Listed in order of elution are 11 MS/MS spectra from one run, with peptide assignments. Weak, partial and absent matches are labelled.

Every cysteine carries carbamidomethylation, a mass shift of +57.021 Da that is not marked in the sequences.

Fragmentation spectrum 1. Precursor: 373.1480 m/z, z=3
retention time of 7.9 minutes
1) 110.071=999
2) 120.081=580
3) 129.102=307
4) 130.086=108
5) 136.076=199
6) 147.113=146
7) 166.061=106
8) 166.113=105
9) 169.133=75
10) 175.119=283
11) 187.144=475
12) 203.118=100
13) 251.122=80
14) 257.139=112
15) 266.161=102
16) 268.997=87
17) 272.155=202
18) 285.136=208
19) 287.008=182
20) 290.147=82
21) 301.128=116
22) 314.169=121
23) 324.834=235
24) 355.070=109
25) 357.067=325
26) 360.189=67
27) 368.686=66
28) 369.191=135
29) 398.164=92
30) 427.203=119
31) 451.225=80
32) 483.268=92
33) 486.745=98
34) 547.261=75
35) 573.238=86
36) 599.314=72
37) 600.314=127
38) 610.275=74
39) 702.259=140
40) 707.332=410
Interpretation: HFMCDHDR - 99%
Chemical formula: C45H64N16O14S2; Theoretical neutral mass: 1116.4229 Da; Organism: Bos taurus
Fragment matches:
1) 110.071=999 [imm(H)]
2) 120.081=580 [imm(F)]
3) 129.102=307 [?]
4) 130.086=108 [?]
5) 136.076=199 [?]
6) 147.113=146 [?]
7) 166.061=106 [?]
8) 166.113=105 [?]
9) 169.133=75 [?]
10) 175.119=283 [y1]
11) 187.144=475 [?]
12) 203.118=100 [?]
13) 251.122=80 [?]
14) 257.139=112 [a2]
15) 266.161=102 [?]
16) 268.997=87 [?]
17) 272.155=202 [?]
18) 285.136=208 [b2]
19) 287.008=182 [?]
20) 290.147=82 [y2]
21) 301.128=116 [?]
22) 314.169=121 [?]
23) 324.834=235 [?]
24) 355.070=109 [?]
25) 357.067=325 [?]
26) 360.189=67 [?]
27) 368.686=66 [?]
28) 369.191=135 [?]
29) 398.164=92 [b3-H2O]
30) 427.203=119 [y3]
31) 451.225=80 [?]
32) 483.268=92 [?]
33) 486.745=98 [?]
34) 547.261=75 [?]
35) 573.238=86 [?]
36) 599.314=72 [?]
37) 600.314=127 [?]
38) 610.275=74 [?]
39) 702.259=140 [y5]
40) 707.332=410 [?]

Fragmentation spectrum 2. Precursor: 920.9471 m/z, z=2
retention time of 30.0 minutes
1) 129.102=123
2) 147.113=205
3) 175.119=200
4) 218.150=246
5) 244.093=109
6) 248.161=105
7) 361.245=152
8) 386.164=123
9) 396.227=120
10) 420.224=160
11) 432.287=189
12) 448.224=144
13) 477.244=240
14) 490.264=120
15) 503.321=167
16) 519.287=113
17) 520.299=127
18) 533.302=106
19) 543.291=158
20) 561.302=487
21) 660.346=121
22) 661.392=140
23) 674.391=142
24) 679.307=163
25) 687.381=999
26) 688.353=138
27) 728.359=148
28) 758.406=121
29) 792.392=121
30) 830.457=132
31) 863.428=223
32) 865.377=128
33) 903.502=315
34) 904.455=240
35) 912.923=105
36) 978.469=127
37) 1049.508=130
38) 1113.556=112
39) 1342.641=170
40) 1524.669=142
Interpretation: AAAGDLGGDHLALSCDVAK - 99%
Chemical formula: C76H125N23O28S; Theoretical neutral mass: 1839.8785 Da; Organism: Bos taurus
Fragment matches:
1) 129.102=123 [y1-H2O]
2) 147.113=205 [y1]
3) 175.119=200 [?]
4) 218.150=246 [y2]
5) 244.093=109 [int(AGD)]
6) 248.161=105 [?]
7) 361.245=152 [?]
8) 386.164=123 [b5]
9) 396.227=120 [?]
10) 420.224=160 [?]
11) 432.287=189 [?]
12) 448.224=144 [?]
13) 477.244=240 [?]
14) 490.264=120 [?]
15) 503.321=167 [?]
16) 519.287=113 [?]
17) 520.299=127 [?]
18) 533.302=106 [?]
19) 543.291=158 [?]
20) 561.302=487 [?]
21) 660.346=121 [?]
22) 661.392=140 [?]
23) 674.391=142 [?]
24) 679.307=163 [y6]
25) 687.381=999 [?]
26) 688.353=138 [?]
27) 728.359=148 [y14++]
28) 758.406=121 [?]
29) 792.392=121 [y7]
30) 830.457=132 [?]
31) 863.428=223 [y8]
32) 865.377=128 [b10]
33) 903.502=315 [?]
34) 904.455=240 [?]
35) 912.923=105 [?]
36) 978.469=127 [b11]
37) 1049.508=130 [b12]
38) 1113.556=112 [y10]
39) 1342.641=170 [y13]
40) 1524.669=142 [b16]

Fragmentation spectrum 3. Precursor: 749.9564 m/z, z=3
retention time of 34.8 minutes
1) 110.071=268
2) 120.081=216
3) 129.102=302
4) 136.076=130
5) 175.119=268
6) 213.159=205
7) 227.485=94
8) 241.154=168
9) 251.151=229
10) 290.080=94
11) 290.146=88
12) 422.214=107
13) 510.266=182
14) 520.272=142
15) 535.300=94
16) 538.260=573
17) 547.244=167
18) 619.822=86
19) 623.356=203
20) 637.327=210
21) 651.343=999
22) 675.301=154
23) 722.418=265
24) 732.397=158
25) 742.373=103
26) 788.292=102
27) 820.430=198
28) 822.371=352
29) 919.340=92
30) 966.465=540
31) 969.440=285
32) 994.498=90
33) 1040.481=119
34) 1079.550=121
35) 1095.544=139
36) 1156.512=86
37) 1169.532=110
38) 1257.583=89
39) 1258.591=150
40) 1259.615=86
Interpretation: MHGNTCSMCEAFFQQEDR - 99%
Chemical formula: C90H134N28O32S4; Theoretical neutral mass: 2246.8602 Da; Organism: Bos taurus
Fragment matches:
1) 110.071=268 [imm(H)]
2) 120.081=216 [imm(F)]
3) 129.102=302 [?]
4) 136.076=130 [?]
5) 175.119=268 [y1]
6) 213.159=205 [?]
7) 227.485=94 [?]
8) 241.154=168 [?]
9) 251.151=229 [?]
10) 290.080=94 [?]
11) 290.146=88 [y2]
12) 422.214=107 [?]
13) 510.266=182 [?]
14) 520.272=142 [?]
15) 535.300=94 [?]
16) 538.260=573 [?]
17) 547.244=167 [y4]
18) 619.822=86 [?]
19) 623.356=203 [?]
20) 637.327=210 [?]
21) 651.343=999 [?]
22) 675.301=154 [y5]
23) 722.418=265 [?]
24) 732.397=158 [?]
25) 742.373=103 [?]
26) 788.292=102 [b7]
27) 820.430=198 [?]
28) 822.371=352 [y6]
29) 919.340=92 [b8]
30) 966.465=540 [?]
31) 969.440=285 [y7]
32) 994.498=90 [?]
33) 1040.481=119 [y8]
34) 1079.550=121 [?]
35) 1095.544=139 [?]
36) 1156.512=86 [?]
37) 1169.532=110 [y9]
38) 1257.583=89 [?]
39) 1258.591=150 [?]
40) 1259.615=86 [?]

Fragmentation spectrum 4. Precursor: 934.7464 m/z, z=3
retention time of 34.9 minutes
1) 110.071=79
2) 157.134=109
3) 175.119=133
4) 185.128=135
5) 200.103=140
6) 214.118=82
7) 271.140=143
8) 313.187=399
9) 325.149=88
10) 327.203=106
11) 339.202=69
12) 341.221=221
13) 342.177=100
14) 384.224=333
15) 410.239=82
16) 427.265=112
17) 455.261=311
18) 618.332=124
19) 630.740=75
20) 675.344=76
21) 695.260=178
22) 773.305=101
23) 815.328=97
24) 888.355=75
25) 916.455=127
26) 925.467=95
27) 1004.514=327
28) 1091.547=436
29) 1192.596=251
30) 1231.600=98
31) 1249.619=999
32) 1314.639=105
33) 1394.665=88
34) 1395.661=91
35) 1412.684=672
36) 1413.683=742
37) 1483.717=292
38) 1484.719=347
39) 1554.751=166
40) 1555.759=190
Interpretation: (+42.01)-MEEYHRPCDEVGFNADEAHNIVK - 90%
Chemical formula: C119H176N34O41S2; Theoretical neutral mass: 2801.2174 Da; Organism: Bos taurus
Fragment matches:
1) 110.071=79 [imm(H)]
2) 157.134=109 [?]
3) 175.119=133 [?]
4) 185.128=135 [?]
5) 200.103=140 [?]
6) 214.118=82 [?]
7) 271.140=143 [?]
8) 313.187=399 [?]
9) 325.149=88 [?]
10) 327.203=106 [?]
11) 339.202=69 [?]
12) 341.221=221 [?]
13) 342.177=100 [?]
14) 384.224=333 [?]
15) 410.239=82 [?]
16) 427.265=112 [?]
17) 455.261=311 [?]
18) 618.332=124 [?]
19) 630.740=75 [b9++]
20) 675.344=76 [?]
21) 695.260=178 [b10++]
22) 773.305=101 [b12++]
23) 815.328=97 [?]
24) 888.355=75 [b6]
25) 916.455=127 [?]
26) 925.467=95 [y8]
27) 1004.514=327 [?]
28) 1091.547=436 [?]
29) 1192.596=251 [?]
30) 1231.600=98 [?]
31) 1249.619=999 [?]
32) 1314.639=105 [y12]
33) 1394.665=88 [?]
34) 1395.661=91 [?]
35) 1412.684=672 [?]
36) 1413.683=742 [?]
37) 1483.717=292 [?]
38) 1484.719=347 [?]
39) 1554.751=166 [?]
40) 1555.759=190 [?]
Further peaks fit a co-eluting peptide: ALQAAYGTSAPSMTSAALR (2+, m/z 933.97): 175.119 y1, 185.128 b2, 313.187 b3, 384.224 b4, 455.261 b5, 675.344 b7, 1004.514 y10, 1091.547 y11, 1192.596 y12, 1249.619 y13, 1412.684 y14, 1483.717 y15, 1554.751 y16

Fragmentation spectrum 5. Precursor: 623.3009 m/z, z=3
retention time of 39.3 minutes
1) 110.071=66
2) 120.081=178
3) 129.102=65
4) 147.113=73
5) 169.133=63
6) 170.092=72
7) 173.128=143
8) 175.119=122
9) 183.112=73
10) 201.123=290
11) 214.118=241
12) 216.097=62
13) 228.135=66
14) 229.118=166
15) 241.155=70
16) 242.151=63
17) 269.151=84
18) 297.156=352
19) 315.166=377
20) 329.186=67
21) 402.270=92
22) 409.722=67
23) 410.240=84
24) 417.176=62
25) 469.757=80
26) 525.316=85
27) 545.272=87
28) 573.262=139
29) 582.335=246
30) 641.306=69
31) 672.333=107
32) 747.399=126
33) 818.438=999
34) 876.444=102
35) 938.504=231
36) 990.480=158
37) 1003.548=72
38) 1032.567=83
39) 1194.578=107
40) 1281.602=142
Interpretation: IDINMSGFNETDDLKR - 90%
Chemical formula: C78H126N22O29S; Theoretical neutral mass: 1866.8782 Da; Organism: Bos taurus
Fragment matches:
1) 110.071=66 [?]
2) 120.081=178 [imm(F)]
3) 129.102=65 [?]
4) 147.113=73 [?]
5) 169.133=63 [?]
6) 170.092=72 [?]
7) 173.128=143 [?]
8) 175.119=122 [y1]
9) 183.112=73 [?]
10) 201.123=290 [a2]
11) 214.118=241 [?]
12) 216.097=62 [?]
13) 228.135=66 [?]
14) 229.118=166 [b2]
15) 241.155=70 [?]
16) 242.151=63 [?]
17) 269.151=84 [?]
18) 297.156=352 [?]
19) 315.166=377 [y5-NH3++]
20) 329.186=67 [?]
21) 402.270=92 [?]
22) 409.722=67 [?]
23) 410.240=84 [?]
24) 417.176=62 [?]
25) 469.757=80 [?]
26) 525.316=85 [?]
27) 545.272=87 [?]
28) 573.262=139 [?]
29) 582.335=246 [?]
30) 641.306=69 [y11++]
31) 672.333=107 [?]
32) 747.399=126 [y6]
33) 818.438=999 [?]
34) 876.444=102 [y7]
35) 938.504=231 [?]
36) 990.480=158 [y8]
37) 1003.548=72 [?]
38) 1032.567=83 [?]
39) 1194.578=107 [y10]
40) 1281.602=142 [y11]

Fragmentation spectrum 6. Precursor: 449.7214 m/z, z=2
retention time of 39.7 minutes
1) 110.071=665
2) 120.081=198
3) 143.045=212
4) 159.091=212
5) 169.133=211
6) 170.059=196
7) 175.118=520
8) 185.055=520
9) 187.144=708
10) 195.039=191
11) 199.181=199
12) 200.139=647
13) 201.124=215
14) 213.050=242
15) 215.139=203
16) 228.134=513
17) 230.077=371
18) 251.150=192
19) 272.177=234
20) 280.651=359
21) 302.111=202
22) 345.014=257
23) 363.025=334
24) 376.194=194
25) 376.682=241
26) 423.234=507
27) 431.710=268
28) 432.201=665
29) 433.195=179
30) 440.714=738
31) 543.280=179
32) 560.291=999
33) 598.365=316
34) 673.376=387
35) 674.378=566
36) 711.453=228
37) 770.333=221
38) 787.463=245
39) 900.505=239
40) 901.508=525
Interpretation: KLTM(+15.99)DM(+15.99)K - 50%
Fragment matches:
1) 110.071=665 [?]
2) 120.081=198 [?]
3) 143.045=212 [?]
4) 159.091=212 [?]
5) 169.133=211 [?]
6) 170.059=196 [?]
7) 175.118=520 [?]
8) 185.055=520 [?]
9) 187.144=708 [?]
10) 195.039=191 [?]
11) 199.181=199 [?]
12) 200.139=647 [?]
13) 201.124=215 [?]
14) 213.050=242 [?]
15) 215.139=203 [?]
16) 228.134=513 [?]
17) 230.077=371 [?]
18) 251.150=192 [?]
19) 272.177=234 [?]
20) 280.651=359 [?]
21) 302.111=202 [?]
22) 345.014=257 [?]
23) 363.025=334 [?]
24) 376.194=194 [?]
25) 376.682=241 [?]
26) 423.234=507 [?]
27) 431.710=268 [?]
28) 432.201=665 [?]
29) 433.195=179 [?]
30) 440.714=738 [parent-H2O++]
31) 543.280=179 [?]
32) 560.291=999 [?]
33) 598.365=316 [?]
34) 673.376=387 [?]
35) 674.378=566 [?]
36) 711.453=228 [?]
37) 770.333=221 [y6]
38) 787.463=245 [?]
39) 900.505=239 [?]
40) 901.508=525 [?]
Further peaks fit a co-eluting peptide: DNTINLIHTFR (3+, m/z 448.57): 175.118 y1, 230.077 b2, 423.234 y3, 560.291 y4, 673.376 y5, 900.505 y7

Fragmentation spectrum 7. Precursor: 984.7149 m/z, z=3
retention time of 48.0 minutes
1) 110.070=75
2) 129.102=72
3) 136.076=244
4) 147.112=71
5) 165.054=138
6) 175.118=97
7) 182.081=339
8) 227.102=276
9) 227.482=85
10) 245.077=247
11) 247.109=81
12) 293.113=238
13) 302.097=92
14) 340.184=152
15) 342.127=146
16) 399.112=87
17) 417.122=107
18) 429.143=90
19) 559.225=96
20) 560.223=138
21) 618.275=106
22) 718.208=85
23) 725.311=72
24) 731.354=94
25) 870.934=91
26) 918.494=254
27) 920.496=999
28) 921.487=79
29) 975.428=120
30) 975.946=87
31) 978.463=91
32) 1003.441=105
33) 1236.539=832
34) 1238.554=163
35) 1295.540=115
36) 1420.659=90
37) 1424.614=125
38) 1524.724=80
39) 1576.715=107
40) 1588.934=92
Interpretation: EDMAALEKDYEEVGADSAEGDDEGDEY - 60%
Fragment matches:
1) 110.070=75 [?]
2) 129.102=72 [?]
3) 136.076=244 [imm(Y)]
4) 147.112=71 [?]
5) 165.054=138 [?]
6) 175.118=97 [?]
7) 182.081=339 [y1]
8) 227.102=276 [?]
9) 227.482=85 [?]
10) 245.077=247 [b2]
11) 247.109=81 [?]
12) 293.113=238 [y2-H2O]
13) 302.097=92 [int(EGD)]
14) 340.184=152 [?]
15) 342.127=146 [?]
16) 399.112=87 [?]
17) 417.122=107 [?]
18) 429.143=90 [b4-H2O]
19) 559.225=96 [?]
20) 560.223=138 [?]
21) 618.275=106 [?]
22) 718.208=85 [?]
23) 725.311=72 [?]
24) 731.354=94 [?]
25) 870.934=91 [?]
26) 918.494=254 [?]
27) 920.496=999 [?]
28) 921.487=79 [?]
29) 975.428=120 [?]
30) 975.946=87 [?]
31) 978.463=91 [?]
32) 1003.441=105 [b9]
33) 1236.539=832 [?]
34) 1238.554=163 [?]
35) 1295.540=115 [b11]
36) 1420.659=90 [?]
37) 1424.614=125 [?]
38) 1524.724=80 [?]
39) 1576.715=107 [?]
40) 1588.934=92 [?]

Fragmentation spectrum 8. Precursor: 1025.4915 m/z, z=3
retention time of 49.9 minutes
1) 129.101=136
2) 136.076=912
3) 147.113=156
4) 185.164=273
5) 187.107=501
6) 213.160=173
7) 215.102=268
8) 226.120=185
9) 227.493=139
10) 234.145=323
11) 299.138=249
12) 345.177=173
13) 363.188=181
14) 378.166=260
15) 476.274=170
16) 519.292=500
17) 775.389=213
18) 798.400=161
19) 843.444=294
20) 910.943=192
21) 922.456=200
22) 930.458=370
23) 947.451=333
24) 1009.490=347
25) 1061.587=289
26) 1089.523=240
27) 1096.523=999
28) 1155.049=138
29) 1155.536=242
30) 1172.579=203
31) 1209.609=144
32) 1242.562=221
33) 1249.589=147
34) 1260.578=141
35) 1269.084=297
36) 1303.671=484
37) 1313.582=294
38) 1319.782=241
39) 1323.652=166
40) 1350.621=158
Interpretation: VITNQYNNPAGLYSSENISSFNNALESK - 90%
Chemical formula: C133H204N36O48; Theoretical neutral mass: 3073.4629 Da; Organism: Bos taurus
Fragment matches:
1) 129.101=136 [y1-H2O]
2) 136.076=912 [imm(Y)]
3) 147.113=156 [y1]
4) 185.164=273 [a2]
5) 187.107=501 [?]
6) 213.160=173 [b2]
7) 215.102=268 [?]
8) 226.120=185 [int(PAG)]
9) 227.493=139 [?]
10) 234.145=323 [y2]
11) 299.138=249 [?]
12) 345.177=173 [y3-H2O]
13) 363.188=181 [y3]
14) 378.166=260 [?]
15) 476.274=170 [y4]
16) 519.292=500 [?]
17) 775.389=213 [y7]
18) 798.400=161 [?]
19) 843.444=294 [?]
20) 910.943=192 [?]
21) 922.456=200 [y8]
22) 930.458=370 [?]
23) 947.451=333 [b8]
24) 1009.490=347 [y9]
25) 1061.587=289 [?]
26) 1089.523=240 [?]
27) 1096.523=999 [y10]
28) 1155.049=138 [?]
29) 1155.536=242 [b11-NH3]
30) 1172.579=203 [b11]
31) 1209.609=144 [y11]
32) 1242.562=221 [?]
33) 1249.589=147 [?]
34) 1260.578=141 [?]
35) 1269.084=297 [?]
36) 1303.671=484 [?]
37) 1313.582=294 [?]
38) 1319.782=241 [?]
39) 1323.652=166 [y12]
40) 1350.621=158 [?]

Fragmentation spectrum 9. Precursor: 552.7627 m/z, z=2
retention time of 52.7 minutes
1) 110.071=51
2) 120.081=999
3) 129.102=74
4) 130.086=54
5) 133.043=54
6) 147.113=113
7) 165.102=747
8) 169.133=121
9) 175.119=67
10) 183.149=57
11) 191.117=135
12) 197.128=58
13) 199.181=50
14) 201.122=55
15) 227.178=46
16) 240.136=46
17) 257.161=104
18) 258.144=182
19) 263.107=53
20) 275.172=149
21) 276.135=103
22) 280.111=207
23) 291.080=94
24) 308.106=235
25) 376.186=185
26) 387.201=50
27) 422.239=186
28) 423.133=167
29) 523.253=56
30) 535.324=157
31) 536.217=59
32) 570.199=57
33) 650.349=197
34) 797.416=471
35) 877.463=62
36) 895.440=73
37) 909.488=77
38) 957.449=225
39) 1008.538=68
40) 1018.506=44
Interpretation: FCFDLFQK - 99%
Chemical formula: C53H73N11O13S; Theoretical neutral mass: 1103.5110 Da; Organism: Bos taurus
Fragment matches:
1) 110.071=51 [?]
2) 120.081=999 [imm(F)]
3) 129.102=74 [y1-H2O]
4) 130.086=54 [y1-NH3]
5) 133.043=54 [imm(C(cam))]
6) 147.113=113 [y1]
7) 165.102=747 [?]
8) 169.133=121 [?]
9) 175.119=67 [?]
10) 183.149=57 [?]
11) 191.117=135 [?]
12) 197.128=58 [?]
13) 199.181=50 [?]
14) 201.122=55 [?]
15) 227.178=46 [?]
16) 240.136=46 [?]
17) 257.161=104 [y2-H2O]
18) 258.144=182 [y2-NH3]
19) 263.107=53 [?]
20) 275.172=149 [y2]
21) 276.135=103 [int(FQ)]
22) 280.111=207 [a2]
23) 291.080=94 [?]
24) 308.106=235 [b2]
25) 376.186=185 [int(FDL)]
26) 387.201=50 [?]
27) 422.239=186 [y3]
28) 423.133=167 [int(CFD)]
29) 523.253=56 [int(FDLF)]
30) 535.324=157 [y4]
31) 536.217=59 [int(CFDL)]
32) 570.199=57 [b4]
33) 650.349=197 [y5]
34) 797.416=471 [y6]
35) 877.463=62 [?]
36) 895.440=73 [?]
37) 909.488=77 [?]
38) 957.449=225 [y7]
39) 1008.538=68 [?]
40) 1018.506=44 [?]

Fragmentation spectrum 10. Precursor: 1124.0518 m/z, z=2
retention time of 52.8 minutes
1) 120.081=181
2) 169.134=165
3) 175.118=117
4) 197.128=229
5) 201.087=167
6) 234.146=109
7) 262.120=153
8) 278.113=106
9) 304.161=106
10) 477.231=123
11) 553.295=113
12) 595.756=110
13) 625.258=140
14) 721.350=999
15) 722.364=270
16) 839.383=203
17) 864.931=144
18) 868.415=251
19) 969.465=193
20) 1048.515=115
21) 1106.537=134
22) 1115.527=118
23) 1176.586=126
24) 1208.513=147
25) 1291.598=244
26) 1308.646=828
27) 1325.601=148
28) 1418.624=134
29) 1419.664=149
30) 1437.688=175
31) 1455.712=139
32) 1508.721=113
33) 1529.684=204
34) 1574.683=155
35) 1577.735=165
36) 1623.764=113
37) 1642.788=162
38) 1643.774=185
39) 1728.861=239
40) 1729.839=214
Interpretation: TDGALLVNAMFFKPHWDER - 60%
Fragment matches:
1) 120.081=181 [imm(F)]
2) 169.134=165 [?]
3) 175.118=117 [y1]
4) 197.128=229 [?]
5) 201.087=167 [?]
6) 234.146=109 [?]
7) 262.120=153 [?]
8) 278.113=106 [?]
9) 304.161=106 [y2]
10) 477.231=123 [?]
11) 553.295=113 [b6-H2O]
12) 595.756=110 [?]
13) 625.258=140 [?]
14) 721.350=999 [?]
15) 722.364=270 [?]
16) 839.383=203 [y6]
17) 864.931=144 [?]
18) 868.415=251 [?]
19) 969.465=193 [b10-NH3]
20) 1048.515=115 [?]
21) 1106.537=134 [?]
22) 1115.527=118 [parent-NH3++]
23) 1176.586=126 [?]
24) 1208.513=147 [?]
25) 1291.598=244 [?]
26) 1308.646=828 [?]
27) 1325.601=148 [?]
28) 1418.624=134 [?]
29) 1419.664=149 [?]
30) 1437.688=175 [?]
31) 1455.712=139 [?]
32) 1508.721=113 [?]
33) 1529.684=204 [?]
34) 1574.683=155 [?]
35) 1577.735=165 [y12]
36) 1623.764=113 [?]
37) 1642.788=162 [?]
38) 1643.774=185 [?]
39) 1728.861=239 [?]
40) 1729.839=214 [?]
Further peaks fit a co-eluting peptide: TVIGDHGDEQSSVFGIPVLQDGASEEEINLSK (3+, m/z 1124.22): 234.146 y2, 1048.515 y9, 1291.598 y12, 1325.601 b13, 1419.664 y13, 1529.684 b15, 1728.861 y16

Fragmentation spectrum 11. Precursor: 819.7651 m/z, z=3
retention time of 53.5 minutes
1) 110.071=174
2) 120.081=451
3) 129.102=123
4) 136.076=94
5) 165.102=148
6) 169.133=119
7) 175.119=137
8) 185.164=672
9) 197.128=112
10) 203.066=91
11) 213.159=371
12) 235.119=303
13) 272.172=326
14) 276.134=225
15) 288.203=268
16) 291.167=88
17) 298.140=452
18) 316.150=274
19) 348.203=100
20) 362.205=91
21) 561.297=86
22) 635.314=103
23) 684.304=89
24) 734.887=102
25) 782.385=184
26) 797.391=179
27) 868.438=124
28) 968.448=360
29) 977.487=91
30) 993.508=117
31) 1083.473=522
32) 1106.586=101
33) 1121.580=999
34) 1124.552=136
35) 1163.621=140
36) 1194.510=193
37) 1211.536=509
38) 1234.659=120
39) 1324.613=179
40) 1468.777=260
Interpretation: LVFQQEMLPHIPGVYTLEASGK - 90%
Chemical formula: C113H177N27O32S; Theoretical neutral mass: 2456.2774 Da; Organism: Bos taurus
Fragment matches:
1) 110.071=174 [imm(H)]
2) 120.081=451 [imm(F)]
3) 129.102=123 [y1-H2O]
4) 136.076=94 [imm(Y)]
5) 165.102=148 [?]
6) 169.133=119 [?]
7) 175.119=137 [?]
8) 185.164=672 [a2]
9) 197.128=112 [?]
10) 203.066=91 [?]
11) 213.159=371 [b2]
12) 235.119=303 [int(PH)]
13) 272.172=326 [?]
14) 276.134=225 [int(FQ)]
15) 288.203=268 [?]
16) 291.167=88 [y3]
17) 298.140=452 [?]
18) 316.150=274 [?]
19) 348.203=100 [int(LPH)]
20) 362.205=91 [y4]
21) 561.297=86 [y11++]
22) 635.314=103 [?]
23) 684.304=89 [?]
24) 734.887=102 [y14++]
25) 782.385=184 [?]
26) 797.391=179 [?]
27) 868.438=124 [y8]
28) 968.448=360 [?]
29) 977.487=91 [?]
30) 993.508=117 [?]
31) 1083.473=522 [?]
32) 1106.586=101 [?]
33) 1121.580=999 [y11]
34) 1124.552=136 [?]
35) 1163.621=140 [y21-H2O++]
36) 1194.510=193 [?]
37) 1211.536=509 [?]
38) 1234.659=120 [y12]
39) 1324.613=179 [?]
40) 1468.777=260 [y14]
Further peaks fit a co-eluting peptide: DSLLQDGEFTMDLR (2+, m/z 820.38): 175.119 y1, 203.066 b2, 288.203 y2, 316.150 b3, 635.314 y5, 782.385 y6, 968.448 y8, 1083.473 y9, 1211.536 y10, 1324.613 y11

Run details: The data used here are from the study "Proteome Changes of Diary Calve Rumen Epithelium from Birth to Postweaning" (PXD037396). This one is from Bos taurus. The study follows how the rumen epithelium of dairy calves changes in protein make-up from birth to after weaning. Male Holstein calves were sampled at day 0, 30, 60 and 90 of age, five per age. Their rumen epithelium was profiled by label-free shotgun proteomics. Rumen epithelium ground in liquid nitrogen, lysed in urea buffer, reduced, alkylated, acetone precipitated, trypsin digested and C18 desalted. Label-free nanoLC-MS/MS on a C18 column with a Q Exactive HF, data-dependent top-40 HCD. Sample conditions: strain: Holstein; material: rumen epithelium. Protease for the digest: trypsin. Instrument used: Q Exactive HF. Fragmentation used: HCD.